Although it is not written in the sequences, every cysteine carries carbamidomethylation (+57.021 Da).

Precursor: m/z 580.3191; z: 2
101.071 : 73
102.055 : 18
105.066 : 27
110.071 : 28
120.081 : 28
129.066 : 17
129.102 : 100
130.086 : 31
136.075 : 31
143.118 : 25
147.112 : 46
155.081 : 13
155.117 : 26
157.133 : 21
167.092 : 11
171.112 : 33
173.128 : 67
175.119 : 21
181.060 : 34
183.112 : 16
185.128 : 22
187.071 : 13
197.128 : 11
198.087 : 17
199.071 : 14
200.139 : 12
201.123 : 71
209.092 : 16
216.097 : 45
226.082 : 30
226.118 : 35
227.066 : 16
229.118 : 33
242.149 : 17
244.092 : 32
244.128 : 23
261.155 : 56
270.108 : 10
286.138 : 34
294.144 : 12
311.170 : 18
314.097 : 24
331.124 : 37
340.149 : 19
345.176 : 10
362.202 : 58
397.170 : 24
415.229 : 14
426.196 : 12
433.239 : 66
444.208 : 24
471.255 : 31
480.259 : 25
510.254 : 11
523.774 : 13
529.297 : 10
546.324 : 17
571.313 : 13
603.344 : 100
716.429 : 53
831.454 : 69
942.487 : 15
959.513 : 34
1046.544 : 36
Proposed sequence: LSQDLGLATNK 0.99
PTMs: none; Calculated monoisotopic mass: 1158.6245 Da; Error: -0.7 ppm; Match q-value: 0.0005; Source protein: BMA-LAM-3 (bma-lam-3, A0A0I9N666); Taxon: Brugia malayi; Precursor neutral mass: 1158.624 Da; Residues the ladder does not order: none
What each peak is:
y(1) +K 147.112
y(2) +N 261.155
y(3) +T 362.202
y(4) +A 433.239
y(5) +L 546.324
y(6) +G 603.344
y(7) +L 716.429
y(8) +D 831.454
y(9) +Q 959.513
y(9)²⁺ 480.259
y(10) +S 1046.544
y(10)²⁺ 523.774
b(2) +LS 201.123
b(4) +QD 444.208
y(1)-H2O 129.102
y(1)-NH3 130.086
y(2)-NH3 244.128
y(3)-NH3 345.176
y(4)-H2O 415.229
y(5)-NH3 529.297
y(9)-NH3 942.487
y(9)-H2O²⁺ 471.255
b(2)-H2O 183.112
b(3)-H2O 311.170
b(4)-H2O 426.196
a(2) 173.128
parent-H2O²⁺ 571.313
int(LG-CO) 143.118
int(LA-CO) 157.133
int(LG) 171.112
int(LA) 185.128
int(SQ-H2O) 198.087
int(SQ) 216.097
int(DL) 229.118
int(GLA) 242.149
int(QD) 244.092
int(DLG) 286.138
int(SQD) 331.124
Imm-Q 101.071

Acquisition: Sample: Brugia malayi. Conditions of this sample: material: microfilariae; time: microfilariae; treatment: PNGase F deglycosylation in 18O water; extract: total tryptic peptides (no enrichment). Protein digestion was performed with trypsin. Setup: Q Exactive, HCD.